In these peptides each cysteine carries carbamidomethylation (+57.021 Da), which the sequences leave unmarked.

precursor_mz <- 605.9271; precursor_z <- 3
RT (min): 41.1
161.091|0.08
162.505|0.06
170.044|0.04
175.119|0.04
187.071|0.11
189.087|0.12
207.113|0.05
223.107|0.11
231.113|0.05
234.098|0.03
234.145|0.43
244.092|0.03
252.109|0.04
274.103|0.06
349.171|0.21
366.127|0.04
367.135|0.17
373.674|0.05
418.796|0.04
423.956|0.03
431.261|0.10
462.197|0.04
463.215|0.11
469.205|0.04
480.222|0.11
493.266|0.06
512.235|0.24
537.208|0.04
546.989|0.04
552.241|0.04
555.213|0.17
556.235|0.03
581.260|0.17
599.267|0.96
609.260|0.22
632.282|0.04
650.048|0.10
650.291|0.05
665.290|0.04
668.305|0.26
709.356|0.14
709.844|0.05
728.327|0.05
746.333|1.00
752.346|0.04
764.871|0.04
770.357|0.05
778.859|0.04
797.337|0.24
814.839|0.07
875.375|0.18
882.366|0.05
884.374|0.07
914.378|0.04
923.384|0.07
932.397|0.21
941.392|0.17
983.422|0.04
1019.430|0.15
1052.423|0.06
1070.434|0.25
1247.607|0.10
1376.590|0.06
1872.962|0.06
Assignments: y2 +SK (234.145), y3 +D (349.171), y4 +Y (512.235), y5 +S (599.267), y6 +F (746.333), y6++ (373.674), y7 +E (875.375), y8 +G (932.397), y9 +S (1019.430), y12 +DLE (1376.590), b2 +ST (189.087), b6 (555.213), b7 +L (668.305), b8 +E (797.337), b9 +S (884.374), b10 +G (941.392), b11 +E (1070.434), b12++ +F (609.260), y5-H2O (581.260), y6-H2O (728.327), y8-H2O (914.378), b6-H2O (537.208), b7-H2O (650.291), b10-H2O (923.384), b10-H2O++ (462.197), b11-H2O (1052.423), a2 (161.091), GE internal (187.071), GGH internal (252.109), ESG internal (274.103), SYD internal (366.127), GGHD internal (367.135)
Sequence: STGGHDLESGEFSYDSK
ID confidence: near certain
Competing matches: -
PTMs: none | Molecular formula: C76H110N20O32 | Calculated monoisotopic mass: 1814.7595 Da | Mass error: -0.0 ppm | Backbone bonds with an ion: 12 of 16 | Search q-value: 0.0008 | Stretches of unproven order: S1-T2, G3-H5, S16-K17

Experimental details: Origin (species): Carassius carassius. Sample details: material: brain; extract: phosphopeptides (TiO2 enrichment). The enzyme used for digestion was trypsin. Acquisition was done on Q Exactive.